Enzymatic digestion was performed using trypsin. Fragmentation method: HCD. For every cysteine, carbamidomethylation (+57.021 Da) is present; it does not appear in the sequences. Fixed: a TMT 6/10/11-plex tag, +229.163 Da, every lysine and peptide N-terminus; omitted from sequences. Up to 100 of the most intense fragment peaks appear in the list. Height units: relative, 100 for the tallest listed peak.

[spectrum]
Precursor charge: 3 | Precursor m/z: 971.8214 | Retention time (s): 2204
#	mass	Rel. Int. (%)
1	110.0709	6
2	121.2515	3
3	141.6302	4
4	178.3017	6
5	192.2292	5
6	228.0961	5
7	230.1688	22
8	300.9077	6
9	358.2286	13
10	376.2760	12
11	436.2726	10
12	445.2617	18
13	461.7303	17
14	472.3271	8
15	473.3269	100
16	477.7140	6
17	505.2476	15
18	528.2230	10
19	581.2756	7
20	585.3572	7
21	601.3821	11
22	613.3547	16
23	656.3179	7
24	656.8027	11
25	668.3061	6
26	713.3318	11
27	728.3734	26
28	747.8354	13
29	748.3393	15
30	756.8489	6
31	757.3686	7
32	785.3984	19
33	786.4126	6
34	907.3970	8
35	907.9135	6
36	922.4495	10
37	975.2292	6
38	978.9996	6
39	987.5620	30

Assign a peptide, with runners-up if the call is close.
- QSPAN[Deamidated]GHSSTNNSVSDLPSTTQPK: 98%

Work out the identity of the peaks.
110.0709 immonium H | 230.1688 cleaved tag | 358.2286 b1 | 376.2760 y1 | 445.2617 b2 | 461.7303 b7++ | 473.3269 y2 | 505.2476 b8++ | 585.3572 a4 | 601.3821 y3 | 613.3547 b4 | 656.3179 b11++ | 713.3318 b12++ | 728.3734 b5 | 747.8354 b13-H2O++ | 748.3393 b13-NH3++ | 756.8489 b13++ | 785.3984 b6 | 907.3970 b16++ | 922.4495 b7 | 987.5620 y7